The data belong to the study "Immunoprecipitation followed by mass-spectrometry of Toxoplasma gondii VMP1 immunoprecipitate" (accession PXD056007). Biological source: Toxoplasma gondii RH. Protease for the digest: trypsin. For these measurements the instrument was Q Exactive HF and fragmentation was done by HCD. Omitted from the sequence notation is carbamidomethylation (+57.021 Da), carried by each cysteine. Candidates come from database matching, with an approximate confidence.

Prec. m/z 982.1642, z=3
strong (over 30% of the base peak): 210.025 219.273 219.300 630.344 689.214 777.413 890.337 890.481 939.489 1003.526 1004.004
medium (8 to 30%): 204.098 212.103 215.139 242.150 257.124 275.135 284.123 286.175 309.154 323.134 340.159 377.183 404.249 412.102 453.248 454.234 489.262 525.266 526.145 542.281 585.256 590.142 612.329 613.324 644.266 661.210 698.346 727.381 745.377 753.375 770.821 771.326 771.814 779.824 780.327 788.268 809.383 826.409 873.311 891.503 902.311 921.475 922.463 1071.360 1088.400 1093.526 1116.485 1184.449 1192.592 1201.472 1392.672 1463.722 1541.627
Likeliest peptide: AGGEGVNIQLPPNYGDMDLILFPEGSLK
P(correct): 90%
PTMs: none | Error: +0.7 ppm | Explained intensity: 26% | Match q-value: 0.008 | Protein match: Nucleoredoxin (BN1205_023230, A0A0F7UXJ4) | Residues: 29-56 | Measured neutral mass: 2943.471 Da | Stretches of unproven order: A1-N7, P11-L21, P23-E24, G25-K28
Fragment annotation:
404.249,y4
630.344,y6
777.413,y7
585.256,b7
698.346,b8
826.409,b9
939.489,b10
612.329,y6-18
613.324,y6-17
809.383,b9-17
921.475,b10-18
922.463,b10-17
284.123,PEG internal
309.154,PPN internal
644.266,PPNYGD internal